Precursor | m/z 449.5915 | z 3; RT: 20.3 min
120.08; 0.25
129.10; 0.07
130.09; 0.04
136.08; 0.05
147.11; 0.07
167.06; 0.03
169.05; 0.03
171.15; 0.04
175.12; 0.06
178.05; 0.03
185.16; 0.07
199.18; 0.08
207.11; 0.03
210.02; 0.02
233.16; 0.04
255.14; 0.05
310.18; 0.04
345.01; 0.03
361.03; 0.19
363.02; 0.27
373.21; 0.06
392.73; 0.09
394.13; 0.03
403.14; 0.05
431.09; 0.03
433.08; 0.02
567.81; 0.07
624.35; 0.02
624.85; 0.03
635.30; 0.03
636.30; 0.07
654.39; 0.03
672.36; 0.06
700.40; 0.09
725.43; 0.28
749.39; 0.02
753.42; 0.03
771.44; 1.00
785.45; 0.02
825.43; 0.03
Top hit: VISRPQWVAYK
Estimated probability: 90%
Modified residues: none
Molecular formula: C64H99N17O15
Theoretical neutral mass: 1345.7507 Da
Precursor error: +1.5 ppm
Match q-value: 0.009
Protein match: Piwi-like protein 3 (PIWIL3, Q7Z3Z3)
Position in protein: 134-144
Protein's organism: Homo sapiens
Measured neutral mass: 1345.753 Da
Order not fixed by the main ion series: S3-A9
Interpreted peaks:
120.08; 0.25 = ?
129.10; 0.07 = y1-H2O
130.09; 0.04 = y1-NH3
136.08; 0.05 = imm. Y
147.11; 0.07 = y1
167.06; 0.03 = ?
169.05; 0.03 = ?
171.15; 0.04 = ?
175.12; 0.06 = ?
178.05; 0.03 = ?
185.16; 0.07 = a2
199.18; 0.08 = ?
207.11; 0.03 = ?
210.02; 0.02 = ?
233.16; 0.04 = ?
255.14; 0.05 = ?
310.18; 0.04 = y2
345.01; 0.03 = ?
361.03; 0.19 = ?
363.02; 0.27 = ?
373.21; 0.06 = ?
392.73; 0.09 = ?
394.13; 0.03 = ?
403.14; 0.05 = ?
431.09; 0.03 = ?
433.08; 0.02 = ?
567.81; 0.07 = y9++
624.35; 0.02 = y10++
624.85; 0.03 = y10++ isotope
635.30; 0.03 = ?
636.30; 0.07 = ?
654.39; 0.03 = ?
672.36; 0.06 = ?
700.40; 0.09 = ?
725.43; 0.28 = ?
749.39; 0.02 = ?
753.42; 0.03 = ?
771.44; 1.00 = ?
785.45; 0.02 = ?
825.43; 0.03 = ?

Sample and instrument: Taxonomy: Homo sapiens. Conditions of this sample: material: oocyte (single cell); time: metaphase II; treatment: in vivo maturation. Proteins were cut into peptides with trypsin. Instrument = Q Exactive HF; fragmentation = HCD.